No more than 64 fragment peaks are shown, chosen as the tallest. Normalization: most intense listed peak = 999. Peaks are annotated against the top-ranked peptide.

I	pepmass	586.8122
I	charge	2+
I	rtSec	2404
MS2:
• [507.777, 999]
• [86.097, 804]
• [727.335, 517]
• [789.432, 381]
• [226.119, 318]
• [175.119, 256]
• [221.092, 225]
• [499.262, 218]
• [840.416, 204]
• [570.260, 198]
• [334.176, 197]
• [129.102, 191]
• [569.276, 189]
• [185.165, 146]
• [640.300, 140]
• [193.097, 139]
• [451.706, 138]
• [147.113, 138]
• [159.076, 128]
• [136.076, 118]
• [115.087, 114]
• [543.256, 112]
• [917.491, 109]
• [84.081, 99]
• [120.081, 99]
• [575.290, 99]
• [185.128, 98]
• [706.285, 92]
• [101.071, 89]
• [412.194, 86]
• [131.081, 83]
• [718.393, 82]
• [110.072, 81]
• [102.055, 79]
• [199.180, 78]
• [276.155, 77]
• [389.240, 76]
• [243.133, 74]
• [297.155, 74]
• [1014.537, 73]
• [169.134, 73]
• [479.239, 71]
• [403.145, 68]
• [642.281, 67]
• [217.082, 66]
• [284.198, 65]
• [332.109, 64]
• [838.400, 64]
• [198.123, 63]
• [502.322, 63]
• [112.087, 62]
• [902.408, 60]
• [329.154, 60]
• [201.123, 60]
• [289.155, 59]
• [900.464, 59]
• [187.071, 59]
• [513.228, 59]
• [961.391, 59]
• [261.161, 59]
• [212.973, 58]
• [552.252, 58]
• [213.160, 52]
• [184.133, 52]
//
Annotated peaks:
ion	m/z
K-NH3 immonium	84.081
L/I immonium	86.097
Q immonium	101.071
E immonium	102.055
y(1)-H2O	129.102
a(2)	131.081
y(1)	147.113
b(2)	159.076
y(2)	276.155
internal PQA	297.155
y(3)	389.240
y(9)-NH3^2	499.262
y(4)	502.322
y(9)^2	507.777
internal PQATD	513.228
y(6)	718.393
y(7)	789.432
y(8)-NH3	900.464
y(8)	917.491
y(9)	1014.537
Interpretation: ASPQATDLLEK
Estimated probability: 0.99
Precursor mass error: +1.2 ppm | Bond coverage: 8 of 10 | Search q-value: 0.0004 | Protein: Mitogen-activated protein kinase 13 (MAPK13, Q3T0N5) | Organism: Bos taurus | Stretches of unproven order: A1-S2, T6-D7
Another precursor seems to contribute: GYLISGSSYAR (2+), giving y(1) 175.119, b(2) 221.092, b(3) 334.176, y(6) 640.300, y(7) 727.335, y(8) 840.416

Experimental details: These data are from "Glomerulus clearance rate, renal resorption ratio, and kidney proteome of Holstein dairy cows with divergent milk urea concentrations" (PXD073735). The sample was prepared from Bos taurus. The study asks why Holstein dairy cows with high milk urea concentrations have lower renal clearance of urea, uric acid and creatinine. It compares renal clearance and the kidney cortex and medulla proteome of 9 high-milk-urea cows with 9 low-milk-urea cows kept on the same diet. The sample: strain: German Holstein; material: kidney cortex and medulla; medium: total mixed ration, 15% crude protein. Digestion enzyme: trypsin. Spectrometer: Q Exactive HF.